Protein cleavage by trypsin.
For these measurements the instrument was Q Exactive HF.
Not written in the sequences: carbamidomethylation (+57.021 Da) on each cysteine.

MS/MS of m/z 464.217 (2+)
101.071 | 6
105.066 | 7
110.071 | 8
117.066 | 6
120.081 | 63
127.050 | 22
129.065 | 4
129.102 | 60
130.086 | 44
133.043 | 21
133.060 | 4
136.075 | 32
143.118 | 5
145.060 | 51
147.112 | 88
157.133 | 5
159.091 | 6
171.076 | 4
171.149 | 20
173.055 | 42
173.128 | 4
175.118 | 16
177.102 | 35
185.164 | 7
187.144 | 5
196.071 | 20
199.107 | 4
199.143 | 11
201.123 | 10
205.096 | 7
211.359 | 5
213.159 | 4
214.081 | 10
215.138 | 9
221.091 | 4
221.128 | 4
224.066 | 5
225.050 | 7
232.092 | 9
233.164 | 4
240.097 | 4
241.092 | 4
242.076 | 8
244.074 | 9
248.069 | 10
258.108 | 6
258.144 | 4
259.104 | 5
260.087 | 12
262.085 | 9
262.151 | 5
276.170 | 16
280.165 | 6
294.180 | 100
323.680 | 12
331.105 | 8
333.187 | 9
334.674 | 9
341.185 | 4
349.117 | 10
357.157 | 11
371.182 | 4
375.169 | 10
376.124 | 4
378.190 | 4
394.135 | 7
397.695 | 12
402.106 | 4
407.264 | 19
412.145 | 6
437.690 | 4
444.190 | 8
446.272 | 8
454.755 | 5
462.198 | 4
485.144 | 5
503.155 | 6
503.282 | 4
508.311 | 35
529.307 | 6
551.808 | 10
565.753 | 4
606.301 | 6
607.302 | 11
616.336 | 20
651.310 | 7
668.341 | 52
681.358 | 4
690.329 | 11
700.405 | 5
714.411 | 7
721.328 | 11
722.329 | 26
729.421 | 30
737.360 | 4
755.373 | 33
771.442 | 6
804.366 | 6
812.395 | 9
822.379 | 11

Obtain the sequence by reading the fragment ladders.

The precursor ion at m/z 464.217 carries charge 2+, so its neutral mass is 926.419 Da.

y series, C-terminal residue first, counted from water plus a proton (19.018):
y1 147.112: +128.094 = K
y2 294.180: +147.068 = F
y3 407.264: +113.084 = L/I
y4 508.311: +101.047 = T
y5 668.341: +160.030 = C(+57.02)
y6 755.373: +87.032 = S
y7 812.395: +57.022 = G
Step from the last y ion to MH+: 115.03 = D

The b ions, taken from the N-terminus, build up from a proton (1.007):
b2 173.055: +172.048 = possibly D + G (order not shown)
b3 260.087: +87.032 = S

Result: DGSCTIFK, 926.417 Da (calculated). The steps do not tell L from I, so the letters chosen there are not shown by the ladders.

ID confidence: near certain
Fragment annotation:
147.11	y1
294.18	y2
407.26	y3
508.31	y4
668.34	y5
334.67	y5(2+)
755.37	y6
378.19	y6(2+)
812.40	y7
173.06	b2
260.09	b3
129.10	y1-H2O
130.09	y1-NH3
276.17	y2-H2O
651.31	y5-NH3
737.36	y6-H2O
397.70	y7-H2O(2+)
242.08	b3-H2O
402.11	b4-H2O
503.16	b5-H2O
145.06	a2
232.09	a3
187.14	internal-TI-CO
215.14	internal-TI
244.07	internal-CT-H2O
248.07	internal-SC
262.09	internal-CT
331.11	internal-SCT-H2O
349.12	internal-SCT
357.16	internal-CTI-H2O
375.17	internal-CTI
462.20	internal-SCTI
120.08	F immonium
133.04	C(cam) immonium